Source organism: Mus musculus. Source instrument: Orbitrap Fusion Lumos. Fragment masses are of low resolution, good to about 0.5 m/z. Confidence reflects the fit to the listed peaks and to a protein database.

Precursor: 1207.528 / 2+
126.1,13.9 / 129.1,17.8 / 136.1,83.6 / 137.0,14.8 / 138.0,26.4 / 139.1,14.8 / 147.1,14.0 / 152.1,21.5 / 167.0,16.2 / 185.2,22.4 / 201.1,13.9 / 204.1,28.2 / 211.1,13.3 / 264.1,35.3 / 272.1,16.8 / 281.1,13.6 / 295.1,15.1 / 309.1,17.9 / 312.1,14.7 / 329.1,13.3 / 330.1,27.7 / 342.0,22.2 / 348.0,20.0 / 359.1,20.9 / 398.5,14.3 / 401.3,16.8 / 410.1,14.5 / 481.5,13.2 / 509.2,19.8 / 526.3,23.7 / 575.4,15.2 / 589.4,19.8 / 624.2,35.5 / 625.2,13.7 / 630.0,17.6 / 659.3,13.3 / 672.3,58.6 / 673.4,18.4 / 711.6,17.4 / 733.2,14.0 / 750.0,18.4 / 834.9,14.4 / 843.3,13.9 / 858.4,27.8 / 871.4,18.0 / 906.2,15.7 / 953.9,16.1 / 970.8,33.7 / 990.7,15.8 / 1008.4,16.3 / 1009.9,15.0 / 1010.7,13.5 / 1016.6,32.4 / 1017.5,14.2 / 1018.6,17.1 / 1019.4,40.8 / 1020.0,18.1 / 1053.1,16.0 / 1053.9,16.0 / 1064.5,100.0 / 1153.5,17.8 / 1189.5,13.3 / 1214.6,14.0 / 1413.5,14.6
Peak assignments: 272.1 = y2, 359.1 = y3, 575.4 = y5, 672.3 = y6, 858.4 = y7, 1016.6 = y9, 1153.5 = y10, 1413.5 = y12, 970.8 = y17(2+), 1019.4 = y18(2+), 211.1 = b2, 673.4 = y6 M+1, 1017.5 = y9 M+1
Sequences that fit:
  LPS[Phospho]PPNTVDMEHGTWPSESPR | 70%
  LPSPPNT[Phospho]VDMEHGTWPSESPR | 30%
The fragments leave the site open.
Protein match: Protein prune homolog 2 (Prune2, Q52KR3)
Precursor neutral mass: 2413.041 Da